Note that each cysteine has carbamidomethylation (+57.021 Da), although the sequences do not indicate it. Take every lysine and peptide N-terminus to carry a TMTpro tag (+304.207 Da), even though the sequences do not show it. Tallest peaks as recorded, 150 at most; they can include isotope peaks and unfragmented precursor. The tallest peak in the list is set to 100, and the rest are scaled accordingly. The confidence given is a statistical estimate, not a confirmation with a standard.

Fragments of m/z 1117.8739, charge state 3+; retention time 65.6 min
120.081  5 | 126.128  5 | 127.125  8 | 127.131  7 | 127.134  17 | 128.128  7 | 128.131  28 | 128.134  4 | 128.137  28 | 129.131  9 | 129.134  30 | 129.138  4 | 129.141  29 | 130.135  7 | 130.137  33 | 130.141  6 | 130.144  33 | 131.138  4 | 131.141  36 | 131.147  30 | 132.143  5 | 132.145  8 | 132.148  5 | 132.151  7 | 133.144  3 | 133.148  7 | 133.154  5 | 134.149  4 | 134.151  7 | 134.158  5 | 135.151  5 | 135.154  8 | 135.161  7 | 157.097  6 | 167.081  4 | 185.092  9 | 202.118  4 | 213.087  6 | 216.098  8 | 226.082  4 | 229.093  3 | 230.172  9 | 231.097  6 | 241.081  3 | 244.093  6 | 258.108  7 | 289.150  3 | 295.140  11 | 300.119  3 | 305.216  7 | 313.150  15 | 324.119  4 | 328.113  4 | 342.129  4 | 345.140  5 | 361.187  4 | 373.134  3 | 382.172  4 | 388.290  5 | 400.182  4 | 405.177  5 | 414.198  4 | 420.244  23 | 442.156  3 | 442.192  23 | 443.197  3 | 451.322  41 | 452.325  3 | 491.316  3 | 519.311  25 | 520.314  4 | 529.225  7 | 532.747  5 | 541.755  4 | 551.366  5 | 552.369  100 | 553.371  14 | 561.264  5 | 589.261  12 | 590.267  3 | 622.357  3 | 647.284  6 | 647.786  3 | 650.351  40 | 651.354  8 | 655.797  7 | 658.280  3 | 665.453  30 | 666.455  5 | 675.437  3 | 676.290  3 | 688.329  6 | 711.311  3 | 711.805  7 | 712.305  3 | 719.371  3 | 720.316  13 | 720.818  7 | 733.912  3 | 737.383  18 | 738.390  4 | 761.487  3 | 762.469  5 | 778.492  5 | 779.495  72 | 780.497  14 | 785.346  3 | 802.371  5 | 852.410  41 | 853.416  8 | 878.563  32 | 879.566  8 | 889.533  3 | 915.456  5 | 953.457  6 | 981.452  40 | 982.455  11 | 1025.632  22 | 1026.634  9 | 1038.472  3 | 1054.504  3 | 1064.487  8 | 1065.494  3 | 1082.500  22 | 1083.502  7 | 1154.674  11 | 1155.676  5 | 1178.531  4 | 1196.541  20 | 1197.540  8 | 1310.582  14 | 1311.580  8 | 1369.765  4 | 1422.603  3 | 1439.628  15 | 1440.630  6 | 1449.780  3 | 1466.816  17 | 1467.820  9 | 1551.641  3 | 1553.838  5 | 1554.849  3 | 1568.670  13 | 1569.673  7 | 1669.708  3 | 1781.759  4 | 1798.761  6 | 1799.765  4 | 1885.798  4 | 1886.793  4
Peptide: DVMSDETNNEETESPSQEFVNITK
Probability correct: 99%
Elemental formula: C128[13C]14H225N31[15N]4O55S | Calculated mass: 3350.5957 Da | Precursor error: +1.2 ppm | Explained intensity: 90% | Bond coverage: 22 of 23 | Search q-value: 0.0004 | From protein: Microtubule-associated protein 1B (MAP1B, P46821) | Protein's organism: Homo sapiens | Measured neutral mass: 3350.600 Da | Order taken from the database: S16-Q17
Fragment assignments: 552.37 (y2), 779.50 (y4), 451.32 (y1), 852.41 (b5), 650.35 (b3), 981.45 (b6), 131.14 (reporter), 130.14 (reporter), 130.14 (reporter), 878.56 (y5), 131.15 (reporter), 665.45 (y3), 129.13 (reporter), 129.14 (reporter), 128.13 (reporter), 128.14 (reporter), 519.31 (b2), 442.19 (PSQE internal), 420.24 (b1), 1082.50 (b7), 1025.63 (y6), 1196.54 (b8), 737.38 (b4), 127.13 (reporter), 1466.82 (y10), 1439.63 (b10), 313.15 (PSQ internal), 1310.58 (b9), 553.37 (y2 13C), 780.50 (y4 13C), 1568.67 (b11), 589.26 (PSQEF internal), 1154.67 (y7), 982.46 (b6 13C), 295.14 (PSQ-18 internal), 129.13 (reporter), 1467.82 (y10 13C), 185.09 (SP internal), 1026.63 (y6 13C), 853.42 (b5 13C), 651.35 (b3 13C), 1311.58 (b9 13C), 135.15 (reporter), 879.57 (y5 13C), 1197.54 (b8 13C), 1064.49 (b7-18), 216.10 (TN internal), 132.15 (reporter), 127.13 (reporter), 130.14 (reporter), 133.15 (reporter), 305.22 (tag ion), 1083.50 (b7 13C), 134.15 (reporter), 128.13 (reporter), 127.13 (reporter), 135.16 (reporter), 132.15 (reporter), 1569.67 (b11 13C), 258.11 (QE internal), 157.10 (SP-28 internal), 231.10 (ET internal), 688.33 (PSQEFV internal), 1440.63 (b10 13C), 1798.76 (b13), 213.09 (ET-18 internal), 244.09 (NE internal), 953.46 (a6), 130.14 (reporter), 762.47 (y4-17), 133.15 (reporter), 345.14 (ETN internal), 666.46 (y3 13C), 1155.68 (y7 13C), 120.08 (imm(F)), 1553.84 (y11), 134.16 (reporter), 126.13 (reporter), 405.18 (QEF internal), 135.15 (reporter), 132.15 (reporter), 132.14 (reporter), 361.19 (FVN internal), 134.15 (reporter), 1178.53 (b8-18), 128.13 (reporter), 738.39 (b4 13C), 1799.77 (b13 13C), 226.08 (NE-18 internal), 400.18 (SPSQ internal), 1885.80 (b14), 129.14 (reporter), 1369.77 (y9), 1886.79 (b14 13C), 167.08 (SP-18 internal), 131.14 (reporter), 520.31 (b2 13C), 452.33 (y1 13C), 590.27 (PSQEF internal 13C), 1554.85 (y11 13C), 133.14 (reporter), 1422.60 (b10-17), 1669.71 (b12), 229.09 (NN internal), 491.32 (a2), 719.37 (b4-18), 622.36 (a3), 733.91 (y10^2), 1449.78 (y10-17), 373.13 (NEE internal), 761.49 (y4-18), 443.20 (PSQE internal 13C), 1065.49 (b7-18 13C), 1551.64 (b11-17), 1054.50 (a7)

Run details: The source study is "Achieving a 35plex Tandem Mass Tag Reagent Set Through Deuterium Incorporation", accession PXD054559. The analysed material came from Homo sapiens. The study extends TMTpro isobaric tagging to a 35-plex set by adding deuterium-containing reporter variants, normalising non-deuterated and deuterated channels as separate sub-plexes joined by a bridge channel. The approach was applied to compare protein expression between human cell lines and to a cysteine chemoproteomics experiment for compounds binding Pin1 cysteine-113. Conditions of this sample: material: cells. Peptides were generated by digestion with trypsin. The data were collected using HCD fragmentation.